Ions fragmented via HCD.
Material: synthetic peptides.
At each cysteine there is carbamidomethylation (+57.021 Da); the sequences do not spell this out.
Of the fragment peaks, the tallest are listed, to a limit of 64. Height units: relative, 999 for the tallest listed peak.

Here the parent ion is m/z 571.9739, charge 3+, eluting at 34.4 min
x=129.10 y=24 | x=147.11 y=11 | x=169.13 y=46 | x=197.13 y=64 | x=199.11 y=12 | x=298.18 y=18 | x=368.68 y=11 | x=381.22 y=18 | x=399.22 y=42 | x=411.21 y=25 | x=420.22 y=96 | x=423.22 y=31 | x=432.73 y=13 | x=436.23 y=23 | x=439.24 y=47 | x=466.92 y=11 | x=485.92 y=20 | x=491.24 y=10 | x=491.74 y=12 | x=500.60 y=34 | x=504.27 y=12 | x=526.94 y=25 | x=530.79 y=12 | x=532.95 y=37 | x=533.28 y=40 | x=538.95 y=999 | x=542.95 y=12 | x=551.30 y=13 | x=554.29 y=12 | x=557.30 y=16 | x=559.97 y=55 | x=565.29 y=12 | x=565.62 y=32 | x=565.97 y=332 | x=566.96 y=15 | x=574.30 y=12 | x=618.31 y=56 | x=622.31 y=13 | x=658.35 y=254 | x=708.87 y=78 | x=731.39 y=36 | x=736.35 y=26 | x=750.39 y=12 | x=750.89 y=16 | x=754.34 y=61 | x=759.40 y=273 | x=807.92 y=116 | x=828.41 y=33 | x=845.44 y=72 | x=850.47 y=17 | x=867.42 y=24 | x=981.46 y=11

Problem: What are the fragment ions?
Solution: 436.23 = y(4), 622.31 = y(5) +W, 736.35 = y(6) +N, 368.68 = y(6)^2, 432.73 = y(7)^2 +K, 530.79 = y(9)^2 +PV, 574.30 = y(10)^2 +S, 658.35 = y(12)^2 +PA, 708.87 = y(13)^2 +T, 759.40 = y(14)^2 +T, 807.92 = y(15)^2 +P, 538.95 = y(15)^3, 197.13 = b(2) +VP, 298.18 = b(3) +T, 399.22 = b(4) +T, 850.47 = b(9), 750.39 = y(14)-18^2, 750.89 = y(14)-17^2, 381.22 = b(4)-18, 169.13 = a(2), 565.97 = parent-18^3, 199.11 = internal-PT

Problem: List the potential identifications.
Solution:
1. VPTTPASPVKNWGGFR 0.99